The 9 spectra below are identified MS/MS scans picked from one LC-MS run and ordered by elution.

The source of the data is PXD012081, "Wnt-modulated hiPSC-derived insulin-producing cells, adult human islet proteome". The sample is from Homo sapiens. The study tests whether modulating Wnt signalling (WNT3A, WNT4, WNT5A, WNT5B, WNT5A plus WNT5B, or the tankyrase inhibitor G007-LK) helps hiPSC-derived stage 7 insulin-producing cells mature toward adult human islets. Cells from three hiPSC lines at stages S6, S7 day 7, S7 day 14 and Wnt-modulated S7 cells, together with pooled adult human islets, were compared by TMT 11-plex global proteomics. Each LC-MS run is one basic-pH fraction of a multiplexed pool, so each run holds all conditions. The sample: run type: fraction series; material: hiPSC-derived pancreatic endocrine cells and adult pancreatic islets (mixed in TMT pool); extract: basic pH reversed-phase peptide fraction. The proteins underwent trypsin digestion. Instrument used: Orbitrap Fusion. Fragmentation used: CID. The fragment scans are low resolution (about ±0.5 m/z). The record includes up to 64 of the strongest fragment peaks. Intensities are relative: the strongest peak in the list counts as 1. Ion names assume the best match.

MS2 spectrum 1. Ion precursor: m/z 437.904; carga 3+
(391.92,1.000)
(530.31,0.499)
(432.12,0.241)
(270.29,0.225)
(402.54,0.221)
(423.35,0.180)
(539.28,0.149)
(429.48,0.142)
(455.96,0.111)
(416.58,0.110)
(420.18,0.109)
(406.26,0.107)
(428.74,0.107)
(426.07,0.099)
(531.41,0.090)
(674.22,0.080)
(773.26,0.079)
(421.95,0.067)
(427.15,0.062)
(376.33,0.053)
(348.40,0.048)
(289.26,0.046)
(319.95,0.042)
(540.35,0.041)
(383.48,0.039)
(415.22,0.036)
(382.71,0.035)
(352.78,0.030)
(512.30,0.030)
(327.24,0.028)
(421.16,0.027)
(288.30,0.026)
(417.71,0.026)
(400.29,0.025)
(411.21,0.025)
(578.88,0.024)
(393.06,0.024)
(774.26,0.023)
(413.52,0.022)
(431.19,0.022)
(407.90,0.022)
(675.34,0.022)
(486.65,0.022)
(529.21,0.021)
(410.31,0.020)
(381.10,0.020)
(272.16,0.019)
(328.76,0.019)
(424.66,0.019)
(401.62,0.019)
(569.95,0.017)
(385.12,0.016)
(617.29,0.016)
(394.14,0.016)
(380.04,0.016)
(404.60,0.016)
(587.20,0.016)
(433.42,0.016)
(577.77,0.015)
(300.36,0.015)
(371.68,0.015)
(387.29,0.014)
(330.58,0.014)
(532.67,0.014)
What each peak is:
y2: 289.26
y4: 539.28
y4²⁺: 270.29
y6²⁺: 348.40
y7²⁺: 391.92
b2: 415.22
b3: 530.31
b5: 674.22
b6: 773.26
b7²⁺: 455.96
p-H2O³⁺: 432.12
b3+i: 531.41
y4+i: 540.35
b5+i: 675.34
b6+i: 774.26
First choice: [TMT6plex]-NADSGVHLNR
Confidence: almost certain
Modified residues: a TMT 6/10/11-plex tag on the N-terminus; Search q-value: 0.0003; Protein: Zinc finger CCCH domain-containing protein 14 (ZC3H14, Q6PJT7); Protein positions: 222-231; Order taken from the database: N1-A2, N9-R10

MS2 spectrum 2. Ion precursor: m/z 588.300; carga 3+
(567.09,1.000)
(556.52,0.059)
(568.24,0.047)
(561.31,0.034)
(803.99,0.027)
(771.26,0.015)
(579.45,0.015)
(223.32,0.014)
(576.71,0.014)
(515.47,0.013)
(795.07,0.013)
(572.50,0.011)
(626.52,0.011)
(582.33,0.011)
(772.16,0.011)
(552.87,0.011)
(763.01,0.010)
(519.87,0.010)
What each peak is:
y4-H2O: 556.52
First choice: [TMT6plex]-ELM[Oxidation]AWNQAENRR
Confidence: highly likely
Modified residues: a TMT 6/10/11-plex tag on the N-terminus and oxidation on M3; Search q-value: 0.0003; Protein: Small ribosomal subunit protein mS26 (MRPS26, Q9BYN8); Protein positions: 104-115; Order taken from the database: E1-R12

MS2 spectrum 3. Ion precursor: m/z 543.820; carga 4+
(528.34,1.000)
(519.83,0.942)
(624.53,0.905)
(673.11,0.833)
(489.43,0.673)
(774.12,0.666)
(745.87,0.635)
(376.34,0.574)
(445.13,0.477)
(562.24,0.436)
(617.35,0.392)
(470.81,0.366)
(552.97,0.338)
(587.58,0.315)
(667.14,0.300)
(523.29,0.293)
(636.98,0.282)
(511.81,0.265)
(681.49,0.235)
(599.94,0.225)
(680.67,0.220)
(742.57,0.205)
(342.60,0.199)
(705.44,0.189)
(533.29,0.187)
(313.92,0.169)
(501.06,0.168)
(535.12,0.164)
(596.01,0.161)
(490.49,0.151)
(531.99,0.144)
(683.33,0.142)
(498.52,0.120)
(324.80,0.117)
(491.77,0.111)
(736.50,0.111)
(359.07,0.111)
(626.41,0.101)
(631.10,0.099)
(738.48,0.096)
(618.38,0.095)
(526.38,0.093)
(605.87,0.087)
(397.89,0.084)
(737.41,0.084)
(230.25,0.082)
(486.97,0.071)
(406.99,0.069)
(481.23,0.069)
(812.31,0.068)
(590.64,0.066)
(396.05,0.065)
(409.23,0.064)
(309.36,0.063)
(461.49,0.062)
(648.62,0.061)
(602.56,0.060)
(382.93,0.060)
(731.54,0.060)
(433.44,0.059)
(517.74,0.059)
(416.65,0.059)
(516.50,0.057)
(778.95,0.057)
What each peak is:
y1: 376.34
y2: 489.43
y3: 626.41
y3²⁺: 313.92
y4: 683.33
y5²⁺: 406.99
y7²⁺: 491.77
b1: 587.58
b2²⁺: 359.07
b6²⁺: 531.99
b7²⁺: 596.01
b8²⁺: 624.53
b10²⁺: 745.87
b11²⁺: 774.12
b12³⁺: 562.24
b13³⁺: 599.94
b10-H2O²⁺: 736.50
y2+i: 490.49
First choice: [TMT6plex]-K[TMT6plex]ETSGTQGIEGHLK[TMT6plex]
Confidence: almost certain
Modified residues: a TMT 6/10/11-plex tag on the N-terminus, a TMT 6/10/11-plex tag on K1 and a TMT 6/10/11-plex tag on K14; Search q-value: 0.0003; Protein: Isoform 2 of NADH dehydrogenase [ubiquinone] flavoprotein 3, mitochondrial (NDUFV3, P56181-2); Protein positions: 352-365; Order taken from the database: T3-T6

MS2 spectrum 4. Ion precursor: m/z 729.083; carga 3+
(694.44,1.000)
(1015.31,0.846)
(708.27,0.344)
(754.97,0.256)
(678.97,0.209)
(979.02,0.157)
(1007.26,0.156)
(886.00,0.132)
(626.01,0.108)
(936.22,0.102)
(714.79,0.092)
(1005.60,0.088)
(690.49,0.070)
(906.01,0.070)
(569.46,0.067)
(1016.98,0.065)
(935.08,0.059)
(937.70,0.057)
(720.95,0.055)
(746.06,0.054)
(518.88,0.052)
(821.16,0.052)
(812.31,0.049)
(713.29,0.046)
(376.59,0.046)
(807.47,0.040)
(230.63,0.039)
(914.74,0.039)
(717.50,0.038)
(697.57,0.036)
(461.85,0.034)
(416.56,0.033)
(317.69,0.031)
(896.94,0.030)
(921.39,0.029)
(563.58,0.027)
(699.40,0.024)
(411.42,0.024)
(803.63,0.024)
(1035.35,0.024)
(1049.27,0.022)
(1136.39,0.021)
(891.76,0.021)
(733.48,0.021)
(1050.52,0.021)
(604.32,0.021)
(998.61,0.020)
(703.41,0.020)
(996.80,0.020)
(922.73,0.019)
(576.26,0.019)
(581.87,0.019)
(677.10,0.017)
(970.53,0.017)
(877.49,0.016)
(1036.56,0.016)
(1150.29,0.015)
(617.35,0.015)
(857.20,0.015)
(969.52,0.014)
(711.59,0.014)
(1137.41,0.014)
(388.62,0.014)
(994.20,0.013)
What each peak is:
y2: 733.48
y12²⁺: 935.08
b5: 807.47
b6: 936.22
First choice: [TMT6plex]-SVFDEELTNTSK[TMT6plex]K[TMT6plex]
Confidence: highly likely
Modified residues: a TMT 6/10/11-plex tag on the N-terminus, a TMT 6/10/11-plex tag on K12 and a TMT 6/10/11-plex tag on K13; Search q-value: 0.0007; Protein: Probable ATP-dependent RNA helicase DDX27 (DDX27, Q96GQ7); Protein positions: 715-727; Order taken from the database: V2-E5, L7-S11

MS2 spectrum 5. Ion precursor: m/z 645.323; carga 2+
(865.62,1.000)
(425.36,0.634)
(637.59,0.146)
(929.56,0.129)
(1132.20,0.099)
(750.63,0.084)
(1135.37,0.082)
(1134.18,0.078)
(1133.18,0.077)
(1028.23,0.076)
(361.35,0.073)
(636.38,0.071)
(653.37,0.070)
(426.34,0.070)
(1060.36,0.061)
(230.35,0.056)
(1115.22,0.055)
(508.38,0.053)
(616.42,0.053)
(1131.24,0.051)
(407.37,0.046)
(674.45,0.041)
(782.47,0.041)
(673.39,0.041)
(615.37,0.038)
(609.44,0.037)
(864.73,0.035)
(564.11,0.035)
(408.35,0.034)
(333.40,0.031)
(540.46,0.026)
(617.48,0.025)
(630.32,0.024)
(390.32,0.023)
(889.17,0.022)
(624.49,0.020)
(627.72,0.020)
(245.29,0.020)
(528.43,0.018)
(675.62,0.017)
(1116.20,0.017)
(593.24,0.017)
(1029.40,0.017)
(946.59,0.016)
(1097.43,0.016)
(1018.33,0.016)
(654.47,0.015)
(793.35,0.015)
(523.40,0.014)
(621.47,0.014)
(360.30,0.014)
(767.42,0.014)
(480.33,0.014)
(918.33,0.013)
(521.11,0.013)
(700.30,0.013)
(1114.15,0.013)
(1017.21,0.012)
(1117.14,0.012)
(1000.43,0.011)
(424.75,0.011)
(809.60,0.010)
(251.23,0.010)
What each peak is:
y3: 425.36
y4: 540.46
y5: 653.37
y6: 782.47
y7: 929.56
b1: 361.35
b2: 508.38
b3: 637.59
b4: 750.63
b5: 865.62
y3-H2O: 407.37
a1: 333.40
a3: 609.44
y3+i: 426.34
y5+i: 654.47
First choice: [TMT6plex]-MFEIDYSR
Confidence: almost certain
Modified residues: a TMT 6/10/11-plex tag on the N-terminus; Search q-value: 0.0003; Protein: Beta-galactosidase (GLB1, P16278); Protein positions: 31-38; Order taken from the database: Y6-R8

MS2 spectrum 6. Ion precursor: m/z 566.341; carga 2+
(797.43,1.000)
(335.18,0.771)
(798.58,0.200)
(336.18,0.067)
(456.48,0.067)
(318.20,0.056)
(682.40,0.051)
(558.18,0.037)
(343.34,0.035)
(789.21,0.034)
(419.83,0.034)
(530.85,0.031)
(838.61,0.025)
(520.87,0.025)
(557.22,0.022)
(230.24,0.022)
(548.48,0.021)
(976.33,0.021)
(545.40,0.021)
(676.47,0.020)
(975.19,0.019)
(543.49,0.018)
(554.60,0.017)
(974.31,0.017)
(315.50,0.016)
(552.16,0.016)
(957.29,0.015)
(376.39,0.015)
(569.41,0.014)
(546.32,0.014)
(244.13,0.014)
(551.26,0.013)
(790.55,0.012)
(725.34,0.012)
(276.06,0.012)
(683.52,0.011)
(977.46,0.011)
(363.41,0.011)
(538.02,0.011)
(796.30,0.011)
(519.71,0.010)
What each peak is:
y2: 335.18
y5: 676.47
b1: 343.34
b2: 456.48
b4: 682.40
b5: 797.43
y2-NH3: 318.20
y4-H2O: 545.40
b4+i: 683.52
b5+i: 798.58
First choice: [TMT6plex]-LLLLDC[Carbamidomethyl]R
Confidence: almost certain
Modified residues: a TMT 6/10/11-plex tag on the N-terminus and carbamidomethylation on C6; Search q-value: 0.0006; Order taken from the database: C6-R7

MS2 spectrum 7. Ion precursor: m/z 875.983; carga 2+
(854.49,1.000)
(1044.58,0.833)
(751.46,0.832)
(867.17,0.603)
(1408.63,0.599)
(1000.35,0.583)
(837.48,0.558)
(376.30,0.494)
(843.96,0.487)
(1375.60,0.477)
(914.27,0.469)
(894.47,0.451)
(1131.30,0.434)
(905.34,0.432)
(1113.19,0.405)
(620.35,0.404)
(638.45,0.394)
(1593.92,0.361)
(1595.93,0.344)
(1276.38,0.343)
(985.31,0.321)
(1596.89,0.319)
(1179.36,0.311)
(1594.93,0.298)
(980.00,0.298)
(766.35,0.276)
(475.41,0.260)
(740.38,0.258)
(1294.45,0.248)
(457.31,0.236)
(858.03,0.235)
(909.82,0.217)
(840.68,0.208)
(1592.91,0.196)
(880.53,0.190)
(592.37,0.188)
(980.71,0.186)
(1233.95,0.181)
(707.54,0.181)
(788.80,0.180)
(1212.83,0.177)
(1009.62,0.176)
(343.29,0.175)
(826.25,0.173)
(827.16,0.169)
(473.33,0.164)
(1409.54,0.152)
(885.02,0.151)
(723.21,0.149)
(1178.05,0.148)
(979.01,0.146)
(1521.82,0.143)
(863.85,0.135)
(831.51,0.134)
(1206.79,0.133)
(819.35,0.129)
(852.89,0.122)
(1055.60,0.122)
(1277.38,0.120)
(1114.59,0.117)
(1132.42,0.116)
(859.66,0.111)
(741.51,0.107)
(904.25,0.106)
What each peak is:
y1: 376.30
y2: 475.41
y3: 638.45
y4: 766.35
y5: 837.48
y6: 1000.35
y7: 1131.30
y8: 1294.45
y9: 1408.63
b1: 343.29
b2: 457.31
b3: 620.35
b4: 751.46
b5: 914.27
b6: 985.31
b8: 1276.38
b9: 1375.60
y7-NH3: 1114.59
a3: 592.37
a4: 723.21
p-H2O²⁺: 867.17
y7+i: 1132.42
b8+i: 1277.38
y9+i: 1409.54
First choice: [TMT6plex]-INYMYAQYVK[TMT6plex]
Confidence: almost certain
Modified residues: a TMT 6/10/11-plex tag on the N-terminus and a TMT 6/10/11-plex tag on K10; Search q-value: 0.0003; Protein: cGMP-specific 3',5'-cyclic phosphodiesterase (PDE5A, O76074); Protein positions: 407-416; Order taken from the database: none

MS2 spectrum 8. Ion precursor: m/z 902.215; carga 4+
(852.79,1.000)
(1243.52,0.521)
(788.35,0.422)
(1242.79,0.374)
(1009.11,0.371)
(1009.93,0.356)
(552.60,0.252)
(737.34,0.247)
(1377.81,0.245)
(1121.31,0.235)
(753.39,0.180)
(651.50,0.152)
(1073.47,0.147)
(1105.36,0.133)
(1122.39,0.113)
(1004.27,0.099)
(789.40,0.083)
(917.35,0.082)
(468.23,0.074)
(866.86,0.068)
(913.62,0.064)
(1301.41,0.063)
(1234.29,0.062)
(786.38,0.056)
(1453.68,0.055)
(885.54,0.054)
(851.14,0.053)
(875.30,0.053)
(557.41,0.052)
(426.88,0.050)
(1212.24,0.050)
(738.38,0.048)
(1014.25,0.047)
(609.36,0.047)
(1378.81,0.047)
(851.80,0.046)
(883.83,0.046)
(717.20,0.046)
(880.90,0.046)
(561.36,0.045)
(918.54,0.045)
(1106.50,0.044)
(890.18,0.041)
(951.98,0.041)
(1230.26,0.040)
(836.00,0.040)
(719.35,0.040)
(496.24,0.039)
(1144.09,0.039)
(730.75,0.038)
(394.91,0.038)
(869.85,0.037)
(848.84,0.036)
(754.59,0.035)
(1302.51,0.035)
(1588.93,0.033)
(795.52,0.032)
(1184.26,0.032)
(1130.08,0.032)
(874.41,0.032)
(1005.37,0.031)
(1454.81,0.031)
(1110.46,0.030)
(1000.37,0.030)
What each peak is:
y7: 788.35
y8: 917.35
y9: 1004.27
y10: 1105.36
y12²⁺: 651.50
y16²⁺: 866.86
y19²⁺: 1009.11
y20²⁺: 1073.47
y21²⁺: 1130.08
y23²⁺: 1243.52
y26²⁺: 1377.81
b5: 753.39
b13: 1588.93
b9 or y21-H2O²⁺: 1121.31
b5+i: 754.59
y7+i: 789.40
y8+i: 918.54
y9+i: 1005.37
y10+i: 1106.50
First choice: [TMT6plex]-TPEPVVPTAPELQPSTSTDQPVTSEPTSQVTR
Confidence: highly likely
Modified residues: a TMT 6/10/11-plex tag on the N-terminus; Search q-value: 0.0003; Protein: Mediator of DNA damage checkpoint protein 1 (MDC1, Q14676); Protein positions: 1157-1188; Order taken from the database: T1-V5, P7-A9, P10-E11, P14-T16, S17-Q20, P21-V22, P26-R32

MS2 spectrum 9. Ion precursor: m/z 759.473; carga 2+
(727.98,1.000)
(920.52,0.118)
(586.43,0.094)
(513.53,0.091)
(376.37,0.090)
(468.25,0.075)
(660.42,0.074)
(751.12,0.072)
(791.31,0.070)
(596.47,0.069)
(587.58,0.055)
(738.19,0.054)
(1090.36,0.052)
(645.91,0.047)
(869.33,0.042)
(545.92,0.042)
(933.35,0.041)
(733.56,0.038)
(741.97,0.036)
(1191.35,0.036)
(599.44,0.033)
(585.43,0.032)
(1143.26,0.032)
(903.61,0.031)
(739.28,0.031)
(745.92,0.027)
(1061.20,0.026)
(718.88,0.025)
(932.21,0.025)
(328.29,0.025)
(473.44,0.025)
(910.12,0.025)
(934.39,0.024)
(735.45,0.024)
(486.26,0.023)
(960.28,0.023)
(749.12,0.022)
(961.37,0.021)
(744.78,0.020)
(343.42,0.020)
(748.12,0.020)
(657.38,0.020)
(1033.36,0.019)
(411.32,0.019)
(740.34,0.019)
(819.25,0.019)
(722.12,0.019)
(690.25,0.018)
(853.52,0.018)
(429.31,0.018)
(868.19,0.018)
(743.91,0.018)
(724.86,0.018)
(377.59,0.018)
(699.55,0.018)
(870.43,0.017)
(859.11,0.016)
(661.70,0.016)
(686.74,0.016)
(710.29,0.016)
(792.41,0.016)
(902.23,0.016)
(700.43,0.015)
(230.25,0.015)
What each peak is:
y1: 376.37
y3: 586.43
b1: 343.42
b3: 585.43
First choice: [TMT6plex]-LLESM[Oxidation]IPIK[TMT6plex]
Confidence: highly likely
Modified residues: a TMT 6/10/11-plex tag on the N-terminus, oxidation on M5 and a TMT 6/10/11-plex tag on K9; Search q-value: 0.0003; Protein: Protein YIPF3 (YIPF3, Q9GZM5); Protein positions: 133-141; Order taken from the database: L2-E3, S4-I6, P7-I8